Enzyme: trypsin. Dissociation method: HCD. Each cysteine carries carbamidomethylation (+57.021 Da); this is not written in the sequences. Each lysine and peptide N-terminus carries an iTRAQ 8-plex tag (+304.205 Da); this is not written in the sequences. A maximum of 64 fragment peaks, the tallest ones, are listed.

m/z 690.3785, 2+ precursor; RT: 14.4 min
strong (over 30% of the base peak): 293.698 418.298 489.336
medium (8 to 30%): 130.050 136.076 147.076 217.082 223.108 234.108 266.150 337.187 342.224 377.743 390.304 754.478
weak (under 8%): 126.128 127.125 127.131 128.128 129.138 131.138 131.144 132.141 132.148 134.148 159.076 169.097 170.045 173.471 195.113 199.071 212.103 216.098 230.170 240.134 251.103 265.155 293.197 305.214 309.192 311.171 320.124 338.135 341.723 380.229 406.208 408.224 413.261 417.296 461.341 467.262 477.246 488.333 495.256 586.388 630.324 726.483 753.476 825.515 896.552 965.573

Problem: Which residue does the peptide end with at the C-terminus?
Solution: Glutamine (Q)

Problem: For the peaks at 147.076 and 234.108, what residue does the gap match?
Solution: The spacing of 87.032 matches serine (S), whose residue mass is 87.032.

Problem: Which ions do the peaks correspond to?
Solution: 147.076 y(1)+ +Q | 234.108 y(2)+ +S | 418.298 b(1)+ +L | 489.336 b(2)+ +A | 586.388 b(3)+ +P | 754.478 b(5)+ +PA | 825.515 b(6)+ +A | 896.552 b(7)+ +A | 130.050 y(1)-NH3+ | 216.098 y(2)-H2O+ | 217.082 y(2)-NH3+ | 965.573 b(8)-H2O+ | 390.304 a(1)+ | 461.341 a(2)+ | 726.483 a(5)+ | 159.076 int(AS) | 169.097 int(AP) | 195.113 int(PP) | 223.108 int(SY-CO) | 240.134 int(PAA) | 251.103 int(SY) | 266.150 int(APP) | 311.171 int(PAAA) | 320.124 int(SYS-H2O) | 337.187 int(APPA) | 338.135 int(SYS) | 408.224 int(PPAAA) | 495.256 int(PPAAAS) | 136.076 Y immonium | 305.214 tag ion

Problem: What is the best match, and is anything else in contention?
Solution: LAPPAAASYSQ
Confidence in the match: 0.99

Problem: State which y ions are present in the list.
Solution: y1 and y2.

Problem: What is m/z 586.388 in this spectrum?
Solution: The identity of the m/z 586.388 peak is b(3)+: the first 3 residues (LAP), charge 1+.